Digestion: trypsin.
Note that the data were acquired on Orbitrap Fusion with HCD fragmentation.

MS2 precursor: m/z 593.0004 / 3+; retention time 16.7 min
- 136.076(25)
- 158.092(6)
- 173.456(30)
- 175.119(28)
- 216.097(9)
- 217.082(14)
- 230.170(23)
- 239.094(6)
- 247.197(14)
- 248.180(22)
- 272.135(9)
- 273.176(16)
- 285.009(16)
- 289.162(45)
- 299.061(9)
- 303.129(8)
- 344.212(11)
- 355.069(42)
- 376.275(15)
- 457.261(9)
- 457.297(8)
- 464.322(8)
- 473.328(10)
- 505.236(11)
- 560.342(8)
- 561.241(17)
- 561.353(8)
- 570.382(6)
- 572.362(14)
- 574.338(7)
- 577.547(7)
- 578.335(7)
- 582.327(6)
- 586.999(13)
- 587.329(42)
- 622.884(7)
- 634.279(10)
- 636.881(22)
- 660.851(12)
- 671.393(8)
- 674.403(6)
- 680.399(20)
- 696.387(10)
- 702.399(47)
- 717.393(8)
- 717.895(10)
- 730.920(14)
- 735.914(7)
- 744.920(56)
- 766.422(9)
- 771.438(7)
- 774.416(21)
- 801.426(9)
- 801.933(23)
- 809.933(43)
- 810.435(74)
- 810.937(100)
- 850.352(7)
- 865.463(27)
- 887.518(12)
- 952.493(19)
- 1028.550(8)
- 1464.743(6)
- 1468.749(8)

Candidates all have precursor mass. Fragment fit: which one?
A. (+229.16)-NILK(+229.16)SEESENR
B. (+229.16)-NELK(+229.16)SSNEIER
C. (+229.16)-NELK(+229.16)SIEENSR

A, i.e. (+229.16)-NILK(+229.16)SEESENR. How many b and y ions match? 16 for A, 4 for B and 8 for C.

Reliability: 99%
Marked peaks: 158.092 y1-NH3 | 175.119 y1 | 230.170 cleaved tag | 272.135 y2-NH3 | 289.162 y2 | 344.212 b1 | 457.297 b2 | 464.322 b4^2 | 505.236 y4 | 570.382 b3 | 572.362 b6^2 | 574.338 int. K(+229.16)SE | 586.999 prec-H2O^3 | 587.329 prec-NH3^3 | 634.279 y5 | 636.881 b7^2 | 660.851 y9^2 | 671.393 b8-H2O^2 | 680.399 b8^2 | 717.393 y10^2 | 717.895 y10^2 isotope | 735.914 b9-H2O^2 | 744.920 b9^2 | 801.933 b10^2 | 850.352 y7